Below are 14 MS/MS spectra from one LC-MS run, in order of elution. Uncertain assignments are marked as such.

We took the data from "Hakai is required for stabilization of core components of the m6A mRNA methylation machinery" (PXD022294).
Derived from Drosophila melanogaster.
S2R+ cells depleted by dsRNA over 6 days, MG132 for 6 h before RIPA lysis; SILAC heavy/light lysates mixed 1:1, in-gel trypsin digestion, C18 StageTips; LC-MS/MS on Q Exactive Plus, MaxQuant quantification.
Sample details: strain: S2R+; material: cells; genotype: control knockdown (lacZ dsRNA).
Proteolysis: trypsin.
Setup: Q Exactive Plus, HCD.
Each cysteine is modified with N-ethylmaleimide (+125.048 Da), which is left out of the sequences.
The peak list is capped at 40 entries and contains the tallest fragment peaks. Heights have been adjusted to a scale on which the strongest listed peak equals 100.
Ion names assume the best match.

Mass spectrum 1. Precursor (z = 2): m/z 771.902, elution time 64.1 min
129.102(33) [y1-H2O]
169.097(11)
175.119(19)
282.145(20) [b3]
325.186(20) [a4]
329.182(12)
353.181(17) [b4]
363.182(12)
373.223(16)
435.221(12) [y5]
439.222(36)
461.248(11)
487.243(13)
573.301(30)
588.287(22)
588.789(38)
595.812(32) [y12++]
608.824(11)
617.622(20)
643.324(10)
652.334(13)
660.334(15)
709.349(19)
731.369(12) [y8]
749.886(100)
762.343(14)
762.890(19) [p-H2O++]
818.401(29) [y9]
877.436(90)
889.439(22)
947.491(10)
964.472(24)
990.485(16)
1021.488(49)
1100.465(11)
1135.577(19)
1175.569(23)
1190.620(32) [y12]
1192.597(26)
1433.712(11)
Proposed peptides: {"(+26)-TGPAPFKSPAQSGGSK": "speculative, 35%"}

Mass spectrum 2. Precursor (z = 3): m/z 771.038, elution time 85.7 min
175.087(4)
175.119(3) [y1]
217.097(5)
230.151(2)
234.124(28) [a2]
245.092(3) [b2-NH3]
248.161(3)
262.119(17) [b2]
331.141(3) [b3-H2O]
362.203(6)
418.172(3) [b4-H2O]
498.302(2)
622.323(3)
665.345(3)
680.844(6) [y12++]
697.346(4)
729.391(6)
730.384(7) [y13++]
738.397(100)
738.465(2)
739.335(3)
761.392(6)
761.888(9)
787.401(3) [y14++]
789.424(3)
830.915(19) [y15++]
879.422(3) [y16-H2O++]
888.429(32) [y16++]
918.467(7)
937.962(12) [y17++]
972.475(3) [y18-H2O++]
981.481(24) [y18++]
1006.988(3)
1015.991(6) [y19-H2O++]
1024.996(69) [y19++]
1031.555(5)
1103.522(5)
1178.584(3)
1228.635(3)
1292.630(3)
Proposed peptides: {"NFSSVDSNVSSETQTTTRPPR at M+1": "good, 90%"}
Calculated monoisotopic mass: 2309.0884 Da; Bond coverage: 9 of 20

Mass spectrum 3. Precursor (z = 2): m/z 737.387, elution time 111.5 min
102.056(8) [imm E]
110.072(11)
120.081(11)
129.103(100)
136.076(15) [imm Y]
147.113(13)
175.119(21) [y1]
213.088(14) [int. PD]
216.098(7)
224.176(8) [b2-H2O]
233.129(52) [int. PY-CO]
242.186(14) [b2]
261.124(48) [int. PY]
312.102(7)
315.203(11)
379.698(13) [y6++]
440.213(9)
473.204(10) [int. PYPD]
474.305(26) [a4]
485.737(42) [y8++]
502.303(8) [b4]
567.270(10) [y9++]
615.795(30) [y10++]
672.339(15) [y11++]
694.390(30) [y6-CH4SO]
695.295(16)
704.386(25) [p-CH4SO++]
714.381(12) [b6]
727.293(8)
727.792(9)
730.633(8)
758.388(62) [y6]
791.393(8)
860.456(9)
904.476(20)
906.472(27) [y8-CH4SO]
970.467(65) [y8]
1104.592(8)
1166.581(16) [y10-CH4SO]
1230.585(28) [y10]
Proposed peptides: {"KLPYPDPELPM(ox)R at M+2": "firm, 98%"}
Calculated monoisotopic mass: 1470.7541 Da; Bond coverage: 6 of 11

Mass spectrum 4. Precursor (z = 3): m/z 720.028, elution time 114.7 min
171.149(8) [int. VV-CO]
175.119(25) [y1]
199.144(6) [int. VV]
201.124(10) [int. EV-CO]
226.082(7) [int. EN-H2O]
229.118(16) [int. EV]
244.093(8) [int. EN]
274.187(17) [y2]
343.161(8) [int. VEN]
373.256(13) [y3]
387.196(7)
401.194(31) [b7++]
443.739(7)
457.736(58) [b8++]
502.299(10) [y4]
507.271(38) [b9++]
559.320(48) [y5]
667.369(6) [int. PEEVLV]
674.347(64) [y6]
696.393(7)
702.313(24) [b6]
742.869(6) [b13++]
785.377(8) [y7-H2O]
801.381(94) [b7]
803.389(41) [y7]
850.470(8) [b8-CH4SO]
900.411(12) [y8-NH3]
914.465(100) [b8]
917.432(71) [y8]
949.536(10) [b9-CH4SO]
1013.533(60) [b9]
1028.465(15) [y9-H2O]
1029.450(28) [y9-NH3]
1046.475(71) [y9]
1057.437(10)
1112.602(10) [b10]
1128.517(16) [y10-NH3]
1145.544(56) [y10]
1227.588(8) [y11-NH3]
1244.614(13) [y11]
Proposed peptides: {"M(ox)AKPEEVLVVENEN(deam)GEVVR": "firm, 98%"}
Calculated monoisotopic mass: 2157.0623 Da; Bond coverage: 13 of 18

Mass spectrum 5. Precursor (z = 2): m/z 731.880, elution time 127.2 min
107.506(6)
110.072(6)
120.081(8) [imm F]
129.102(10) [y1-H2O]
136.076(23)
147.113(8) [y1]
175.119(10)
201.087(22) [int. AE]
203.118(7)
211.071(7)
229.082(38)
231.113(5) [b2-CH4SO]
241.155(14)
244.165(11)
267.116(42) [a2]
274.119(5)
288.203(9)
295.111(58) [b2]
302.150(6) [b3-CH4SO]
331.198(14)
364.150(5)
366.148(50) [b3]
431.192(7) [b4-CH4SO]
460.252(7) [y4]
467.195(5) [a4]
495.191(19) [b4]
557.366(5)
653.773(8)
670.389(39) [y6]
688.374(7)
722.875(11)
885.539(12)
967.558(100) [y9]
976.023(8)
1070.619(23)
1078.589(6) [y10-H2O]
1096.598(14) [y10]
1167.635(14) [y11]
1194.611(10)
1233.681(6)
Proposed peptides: {"M(ox)FAEPSLPINQAK at M+1": "good, 90%"}
Calculated monoisotopic mass: 1460.7334 Da; Bond coverage: 6 of 12

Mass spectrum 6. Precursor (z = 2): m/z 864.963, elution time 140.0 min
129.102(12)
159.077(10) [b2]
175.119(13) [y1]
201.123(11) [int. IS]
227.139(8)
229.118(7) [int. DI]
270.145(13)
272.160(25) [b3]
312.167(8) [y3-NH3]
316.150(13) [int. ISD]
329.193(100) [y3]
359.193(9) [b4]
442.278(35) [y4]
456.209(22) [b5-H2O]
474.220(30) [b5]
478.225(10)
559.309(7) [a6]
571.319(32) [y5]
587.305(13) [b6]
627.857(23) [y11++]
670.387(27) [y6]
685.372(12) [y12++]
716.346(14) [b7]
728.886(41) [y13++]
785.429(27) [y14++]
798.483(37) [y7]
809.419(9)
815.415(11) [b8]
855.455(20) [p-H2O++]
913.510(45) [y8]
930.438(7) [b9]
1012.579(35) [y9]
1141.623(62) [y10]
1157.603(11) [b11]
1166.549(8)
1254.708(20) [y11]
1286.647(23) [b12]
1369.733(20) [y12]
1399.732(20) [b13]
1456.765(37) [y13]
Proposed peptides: {"SAISDIEVDKVEIPGR at M+1": "firm, 99%"}
Calculated monoisotopic mass: 1726.9101 Da; Bond coverage: 13 of 15

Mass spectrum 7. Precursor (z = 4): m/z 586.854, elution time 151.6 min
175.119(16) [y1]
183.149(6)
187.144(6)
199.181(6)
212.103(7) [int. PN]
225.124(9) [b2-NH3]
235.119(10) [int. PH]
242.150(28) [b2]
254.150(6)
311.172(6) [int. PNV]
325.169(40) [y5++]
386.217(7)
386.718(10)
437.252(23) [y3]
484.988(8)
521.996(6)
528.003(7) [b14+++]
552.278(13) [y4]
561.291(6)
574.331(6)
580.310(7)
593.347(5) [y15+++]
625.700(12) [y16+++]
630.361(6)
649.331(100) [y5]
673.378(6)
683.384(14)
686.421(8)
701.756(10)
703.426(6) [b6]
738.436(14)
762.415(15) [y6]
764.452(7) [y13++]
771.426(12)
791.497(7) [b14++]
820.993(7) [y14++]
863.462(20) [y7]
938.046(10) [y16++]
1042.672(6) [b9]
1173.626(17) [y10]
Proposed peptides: {"LQVKPHLLIKPNVTLPDVYR at M+1": "firm, 99%"}
Calculated monoisotopic mass: 2342.3838 Da; Bond coverage: 13 of 19

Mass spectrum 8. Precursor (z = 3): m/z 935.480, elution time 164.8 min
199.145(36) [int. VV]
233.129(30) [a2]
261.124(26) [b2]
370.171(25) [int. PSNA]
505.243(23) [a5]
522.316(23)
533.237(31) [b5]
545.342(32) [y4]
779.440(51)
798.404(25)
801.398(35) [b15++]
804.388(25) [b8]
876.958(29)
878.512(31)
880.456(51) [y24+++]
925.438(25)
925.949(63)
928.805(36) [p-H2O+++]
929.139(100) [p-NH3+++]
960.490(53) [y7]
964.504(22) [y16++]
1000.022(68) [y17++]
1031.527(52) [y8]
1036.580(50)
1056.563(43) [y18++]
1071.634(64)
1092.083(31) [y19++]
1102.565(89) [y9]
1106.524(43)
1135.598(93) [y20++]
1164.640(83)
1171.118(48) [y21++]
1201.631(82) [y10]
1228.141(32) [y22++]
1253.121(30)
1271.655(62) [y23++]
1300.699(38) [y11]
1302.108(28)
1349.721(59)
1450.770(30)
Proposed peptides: {"YPSNASAIAQQQDKVVAAWNDLKER at M+2": "firm, 99%"}
Calculated monoisotopic mass: 2801.4097 Da; Bond coverage: 15 of 24

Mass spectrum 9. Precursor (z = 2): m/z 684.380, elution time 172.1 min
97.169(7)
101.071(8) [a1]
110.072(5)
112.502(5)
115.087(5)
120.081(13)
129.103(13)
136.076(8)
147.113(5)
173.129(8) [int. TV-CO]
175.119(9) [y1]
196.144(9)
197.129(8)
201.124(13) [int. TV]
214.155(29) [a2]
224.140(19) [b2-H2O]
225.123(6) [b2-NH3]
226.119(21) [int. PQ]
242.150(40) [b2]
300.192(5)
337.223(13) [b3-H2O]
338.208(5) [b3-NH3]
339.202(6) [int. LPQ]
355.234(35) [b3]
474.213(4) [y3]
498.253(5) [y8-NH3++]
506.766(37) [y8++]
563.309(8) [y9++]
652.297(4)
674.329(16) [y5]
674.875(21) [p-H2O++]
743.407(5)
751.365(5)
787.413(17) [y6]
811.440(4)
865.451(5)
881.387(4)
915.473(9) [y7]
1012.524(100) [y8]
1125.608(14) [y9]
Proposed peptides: {"QLLPQITVCAR at M+1": "firm, 99%"}
Calculated monoisotopic mass: 1365.7439 Da; Bond coverage: 7 of 10

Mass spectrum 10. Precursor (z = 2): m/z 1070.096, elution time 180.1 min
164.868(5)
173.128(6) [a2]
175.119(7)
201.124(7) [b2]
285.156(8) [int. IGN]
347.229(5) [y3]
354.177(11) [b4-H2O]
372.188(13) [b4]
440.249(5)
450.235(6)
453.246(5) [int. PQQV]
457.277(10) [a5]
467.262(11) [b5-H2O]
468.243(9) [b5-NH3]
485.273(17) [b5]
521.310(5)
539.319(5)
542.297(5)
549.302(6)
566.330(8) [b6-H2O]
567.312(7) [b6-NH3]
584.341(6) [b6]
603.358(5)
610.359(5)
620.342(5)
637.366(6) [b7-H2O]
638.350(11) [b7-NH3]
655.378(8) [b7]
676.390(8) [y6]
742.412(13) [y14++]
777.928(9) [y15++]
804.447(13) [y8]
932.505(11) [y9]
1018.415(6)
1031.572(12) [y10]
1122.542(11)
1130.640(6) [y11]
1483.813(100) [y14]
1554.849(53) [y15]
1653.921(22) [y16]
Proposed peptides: {"SIGNIVAPQQVVQGASLESLK at M+1": "firm, 99%"}
Calculated monoisotopic mass: 2137.1743 Da; Bond coverage: 11 of 20

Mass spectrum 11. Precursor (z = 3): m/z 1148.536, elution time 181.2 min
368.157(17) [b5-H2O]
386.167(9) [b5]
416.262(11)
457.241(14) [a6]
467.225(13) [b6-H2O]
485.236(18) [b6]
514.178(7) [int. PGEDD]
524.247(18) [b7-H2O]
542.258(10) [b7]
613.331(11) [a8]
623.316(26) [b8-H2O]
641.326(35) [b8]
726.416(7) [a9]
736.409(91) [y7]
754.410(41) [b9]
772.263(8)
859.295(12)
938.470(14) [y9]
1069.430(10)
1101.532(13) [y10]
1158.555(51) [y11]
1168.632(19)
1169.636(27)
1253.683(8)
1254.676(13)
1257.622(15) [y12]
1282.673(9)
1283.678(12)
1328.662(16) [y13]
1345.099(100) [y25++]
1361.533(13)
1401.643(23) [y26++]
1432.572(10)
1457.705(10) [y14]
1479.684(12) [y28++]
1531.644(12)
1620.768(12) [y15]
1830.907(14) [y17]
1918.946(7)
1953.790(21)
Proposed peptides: {"EGAAGVGVIPGEDDEESPIYEAVGYSDPHANLGK at M+1": "good, 90%"}
Calculated monoisotopic mass: 3441.5848 Da; Bond coverage: 14 of 33

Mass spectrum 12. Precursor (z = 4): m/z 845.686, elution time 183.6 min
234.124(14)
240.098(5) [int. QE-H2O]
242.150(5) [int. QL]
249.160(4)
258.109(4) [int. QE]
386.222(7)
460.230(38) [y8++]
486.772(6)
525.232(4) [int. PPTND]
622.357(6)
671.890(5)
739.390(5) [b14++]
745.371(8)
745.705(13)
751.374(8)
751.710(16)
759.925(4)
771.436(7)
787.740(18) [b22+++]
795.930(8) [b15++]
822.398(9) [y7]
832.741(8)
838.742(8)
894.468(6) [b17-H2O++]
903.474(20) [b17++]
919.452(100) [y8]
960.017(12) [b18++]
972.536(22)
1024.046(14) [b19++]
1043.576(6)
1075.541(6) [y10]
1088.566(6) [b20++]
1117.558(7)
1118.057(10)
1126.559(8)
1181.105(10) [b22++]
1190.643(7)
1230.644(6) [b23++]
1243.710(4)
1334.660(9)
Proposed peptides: {"GASKIEEINLDVHAISQLQEQGVPPTNDTFK at M+1": "good, 90%"}
Calculated monoisotopic mass: 3377.7103 Da; Bond coverage: 10 of 30

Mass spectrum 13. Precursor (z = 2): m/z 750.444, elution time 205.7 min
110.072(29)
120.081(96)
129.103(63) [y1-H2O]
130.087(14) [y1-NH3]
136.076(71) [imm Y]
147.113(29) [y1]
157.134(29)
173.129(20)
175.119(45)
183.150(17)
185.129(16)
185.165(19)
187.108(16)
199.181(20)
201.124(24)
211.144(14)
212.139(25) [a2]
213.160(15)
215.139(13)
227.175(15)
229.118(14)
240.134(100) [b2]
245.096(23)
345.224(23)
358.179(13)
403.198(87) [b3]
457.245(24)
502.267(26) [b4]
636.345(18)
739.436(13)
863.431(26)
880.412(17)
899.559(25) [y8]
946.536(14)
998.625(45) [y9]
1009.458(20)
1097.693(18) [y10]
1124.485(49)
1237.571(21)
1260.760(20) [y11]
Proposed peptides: {"(+26)-VNYVVQEAIVVIK": "speculative, 35%"}

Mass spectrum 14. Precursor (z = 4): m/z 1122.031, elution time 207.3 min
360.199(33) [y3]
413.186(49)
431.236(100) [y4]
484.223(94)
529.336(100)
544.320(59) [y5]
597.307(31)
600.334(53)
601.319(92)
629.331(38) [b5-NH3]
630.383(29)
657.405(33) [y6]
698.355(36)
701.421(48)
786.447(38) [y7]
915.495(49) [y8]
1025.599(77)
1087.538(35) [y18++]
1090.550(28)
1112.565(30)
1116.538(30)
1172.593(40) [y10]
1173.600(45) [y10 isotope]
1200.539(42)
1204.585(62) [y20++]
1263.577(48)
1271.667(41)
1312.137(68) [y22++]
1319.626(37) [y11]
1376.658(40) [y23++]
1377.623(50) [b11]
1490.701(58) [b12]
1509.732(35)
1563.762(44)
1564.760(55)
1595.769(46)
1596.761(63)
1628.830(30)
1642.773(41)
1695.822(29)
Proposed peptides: {"LYQQLDDKDEEINQQ(deam)SQYAEQLKEQVM(ox)EQEELIANAR at M+1": "tentative, 55%", "LYQQLDDKDEEIN(deam)QQSQYAEQLKEQVM(ox)EQEELIANAR at M+1": "speculative, 15%", "LYQQLDDKDEEINQ(deam)QSQYAEQLKEQVM(ox)EQEELIANAR at M+1": "speculative, 5%", "LYQQLDDKDEEINQQSQYAEQLKEQVM(ox)EQEELIANAR at M+2": "speculative, 5%"}